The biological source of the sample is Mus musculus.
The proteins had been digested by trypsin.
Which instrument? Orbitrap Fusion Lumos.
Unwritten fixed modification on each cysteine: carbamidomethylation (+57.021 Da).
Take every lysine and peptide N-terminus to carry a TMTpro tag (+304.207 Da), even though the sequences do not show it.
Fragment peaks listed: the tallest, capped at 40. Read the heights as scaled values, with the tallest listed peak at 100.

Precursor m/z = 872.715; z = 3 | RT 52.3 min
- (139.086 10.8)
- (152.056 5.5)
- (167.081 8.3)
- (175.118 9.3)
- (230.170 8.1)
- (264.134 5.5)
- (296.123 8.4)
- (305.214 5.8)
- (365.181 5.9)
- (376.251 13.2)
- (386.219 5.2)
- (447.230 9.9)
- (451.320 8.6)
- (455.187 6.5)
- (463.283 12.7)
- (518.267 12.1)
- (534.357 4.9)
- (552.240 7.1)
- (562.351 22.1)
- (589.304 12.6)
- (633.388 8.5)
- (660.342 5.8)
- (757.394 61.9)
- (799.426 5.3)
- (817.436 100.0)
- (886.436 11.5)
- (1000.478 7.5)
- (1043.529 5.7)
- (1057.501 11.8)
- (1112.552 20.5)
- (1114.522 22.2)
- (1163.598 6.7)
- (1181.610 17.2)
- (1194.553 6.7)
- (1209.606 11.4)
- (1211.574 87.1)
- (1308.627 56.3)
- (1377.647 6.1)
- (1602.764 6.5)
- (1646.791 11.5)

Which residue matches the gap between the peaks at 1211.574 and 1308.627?
The separation is 97.053, consistent with proline (P) at residue mass 97.053.

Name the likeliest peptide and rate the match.
ASVAS[+79.9663]DPES[+79.9663]PPGGNEPAAASGQR
Confidence: confident

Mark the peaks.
{"175.118": "y(1)", "447.230": "y(4)", "518.267": "y(5)", "589.304": "y(6)", "660.342": "y(7)", "757.394": "y(8)", "886.436": "y(9)", "1000.478": "y(10)", "1057.501": "y(11)", "1114.522": "y(12)", "1211.574": "y(13)", "1308.627": "y(14)", "376.251": "b(1)", "463.283": "b(2)", "562.351": "b(3)", "633.388": "b(4)", "1194.553": "y(13)-NH3", "1377.647": "y(15)-H3PO4", "817.436": "b(6)-H3PO4", "1043.529": "b(8)-H3PO4", "534.357": "a(3)", "455.187": "int. PGGNE", "552.240": "int. PPGGNE", "305.214": "tag ion"}

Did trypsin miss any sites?
Count: 0.

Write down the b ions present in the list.
b1, b2, b3 and b4.

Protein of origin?
mRNA cap guanine-N(7) methyltransferase (Rnmt, Q9D0L8), residues 7 to 29.